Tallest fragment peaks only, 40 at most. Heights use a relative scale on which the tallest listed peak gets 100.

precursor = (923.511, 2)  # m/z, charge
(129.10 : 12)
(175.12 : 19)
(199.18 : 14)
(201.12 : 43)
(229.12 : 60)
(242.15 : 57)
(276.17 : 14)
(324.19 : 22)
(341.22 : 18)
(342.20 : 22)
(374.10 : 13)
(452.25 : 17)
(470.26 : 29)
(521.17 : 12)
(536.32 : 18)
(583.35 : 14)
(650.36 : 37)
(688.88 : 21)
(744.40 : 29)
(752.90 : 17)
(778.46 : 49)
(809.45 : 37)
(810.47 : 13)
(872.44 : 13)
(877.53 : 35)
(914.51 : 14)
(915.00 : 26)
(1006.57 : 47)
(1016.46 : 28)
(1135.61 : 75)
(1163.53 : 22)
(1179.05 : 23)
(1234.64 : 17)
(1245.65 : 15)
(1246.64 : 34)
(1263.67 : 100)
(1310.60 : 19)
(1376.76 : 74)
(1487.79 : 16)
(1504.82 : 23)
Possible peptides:
1. EVLQLQEEVKNFITR, firm, 99%
Mods: none
Formula: C82H136N22O26
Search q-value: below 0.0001
Protein match: Small ribosomal subunit protein mS26 (MRPS26, Q9BYN8)
Precursor neutral mass: 1845.007 Da
Fragment ions: y(1) 175.12, a(2) 201.12, b(2) 229.12, LQ internal 242.15, y(2) 276.17, b(3)-18 324.19, VLQ internal 341.22, b(3) 342.20, b(4)-18 452.25, b(4) 470.26, y(4) 536.32, b(5) 583.35, y(5) 650.36, y(11)^2 688.88, y(12)-17^2 744.40, y(12)^2 752.90, y(6) 778.46, y(13)^2 809.45, y(7) 877.53, precursor-18^2 914.51, precursor-17^2 915.00, y(8) 1006.57, y(9) 1135.61, y(10)-18 1245.65, y(10)-17 1246.64, y(10) 1263.67, y(11) 1376.76, y(12)-17 1487.79, y(12) 1504.82

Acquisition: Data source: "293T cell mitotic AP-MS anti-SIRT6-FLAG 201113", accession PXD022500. The biological source of the sample is Homo sapiens. The sample: strain: HEK293T; material: cells; treatment: paclitaxel (mitotic arrest); time: mitosis; medium: DMEM with 10% fetal bovine serum; extract: anti-FLAG immunoprecipitation, in-gel digest. Cleaved with trypsin. Data were collected with HCD fragmentation on Q Exactive HF.